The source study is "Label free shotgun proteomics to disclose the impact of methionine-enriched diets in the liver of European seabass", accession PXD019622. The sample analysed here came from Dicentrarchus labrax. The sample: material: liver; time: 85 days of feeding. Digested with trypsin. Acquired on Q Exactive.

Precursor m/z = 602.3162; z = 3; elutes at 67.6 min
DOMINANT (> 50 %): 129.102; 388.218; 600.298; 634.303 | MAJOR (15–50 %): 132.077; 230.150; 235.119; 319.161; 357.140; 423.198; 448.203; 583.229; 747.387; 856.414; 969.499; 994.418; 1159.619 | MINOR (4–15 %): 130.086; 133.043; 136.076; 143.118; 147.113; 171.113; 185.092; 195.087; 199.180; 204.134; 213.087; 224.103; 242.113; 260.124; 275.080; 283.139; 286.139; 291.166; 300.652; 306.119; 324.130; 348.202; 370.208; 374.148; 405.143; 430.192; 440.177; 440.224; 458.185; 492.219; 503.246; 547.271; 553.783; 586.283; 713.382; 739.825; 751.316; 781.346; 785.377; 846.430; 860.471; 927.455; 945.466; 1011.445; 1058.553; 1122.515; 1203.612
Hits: {"IGN[+0.9840]MTKPTTIISVEGDK": "firm, 98%"}
Monoisotopic mass: 1803.9288 Da; Mass error: -1.1 ppm; Intensity explained: 35%; Cleavages seen: 11 of 16; From protein: Cellular retinoic acid-binding protein 1 (A0A8C4EBW9); Taxon: Dicentrarchus labrax; Measured neutral mass: 1803.927 Da
Annotated peaks: 129.102 y1-H2O | 130.086 y1-NH3 | 143.118 a2 | 147.113 y1 | 171.113 b2 | 286.139 b3 | 319.161 y3 | 405.143 int GN[+0.9840]MT | 430.192 y4-H2O | 448.203 y4 | 547.271 y5 | 634.303 y6 | 747.387 y7 | 846.430 y16++ | 860.471 y8 | 927.455 b9-H2O | 945.466 b9 | 1058.553 b10 | 1159.619 y11